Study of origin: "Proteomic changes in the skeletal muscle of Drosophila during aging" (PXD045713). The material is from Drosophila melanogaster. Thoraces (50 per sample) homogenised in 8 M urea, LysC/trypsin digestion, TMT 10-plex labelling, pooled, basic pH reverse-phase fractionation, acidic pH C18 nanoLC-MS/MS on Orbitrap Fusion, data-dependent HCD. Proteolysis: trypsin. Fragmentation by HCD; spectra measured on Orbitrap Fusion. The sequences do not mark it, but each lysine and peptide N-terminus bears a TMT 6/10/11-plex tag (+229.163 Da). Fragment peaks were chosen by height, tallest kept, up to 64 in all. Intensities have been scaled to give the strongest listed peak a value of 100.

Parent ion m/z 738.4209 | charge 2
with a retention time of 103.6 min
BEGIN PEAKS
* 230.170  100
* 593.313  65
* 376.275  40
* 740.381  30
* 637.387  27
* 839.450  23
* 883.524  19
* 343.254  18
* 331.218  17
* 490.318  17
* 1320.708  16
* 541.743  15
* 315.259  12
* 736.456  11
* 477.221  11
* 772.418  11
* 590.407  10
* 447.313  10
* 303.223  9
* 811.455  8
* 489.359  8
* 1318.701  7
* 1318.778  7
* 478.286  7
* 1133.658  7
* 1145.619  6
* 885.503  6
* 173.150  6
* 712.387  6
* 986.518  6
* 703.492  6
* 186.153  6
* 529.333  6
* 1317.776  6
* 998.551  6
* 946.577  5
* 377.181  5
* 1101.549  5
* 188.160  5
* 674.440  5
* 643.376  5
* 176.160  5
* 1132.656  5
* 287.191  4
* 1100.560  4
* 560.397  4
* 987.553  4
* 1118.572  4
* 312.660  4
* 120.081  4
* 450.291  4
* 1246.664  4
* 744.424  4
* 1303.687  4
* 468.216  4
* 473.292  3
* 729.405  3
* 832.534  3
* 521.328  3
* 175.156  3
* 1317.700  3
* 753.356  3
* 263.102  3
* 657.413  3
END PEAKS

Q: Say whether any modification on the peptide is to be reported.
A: None to report.

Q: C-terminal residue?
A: Lysine (K).

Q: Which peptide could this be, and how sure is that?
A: TFDFVFNK, high, 99%

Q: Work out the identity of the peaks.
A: 120.081 is immonium F; 230.170 is cleaved tag; 263.102 is internal-FD; 303.223 is a1; 331.218 is b1; 376.275 is y1; 450.291 is a2; 473.292 is y2-17; 478.286 is b2; 490.318 is y2; 593.313 is b3; 637.387 is y3; 712.387 is a4; 736.456 is y4; 740.381 is b4; 811.455 is a5; 839.450 is b5; 883.524 is y5; 986.518 is b6; 998.551 is y6; 1100.560 is b7; 1145.619 is y7

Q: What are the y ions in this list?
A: y1, y2, y3, y4, y5, y6 and y7.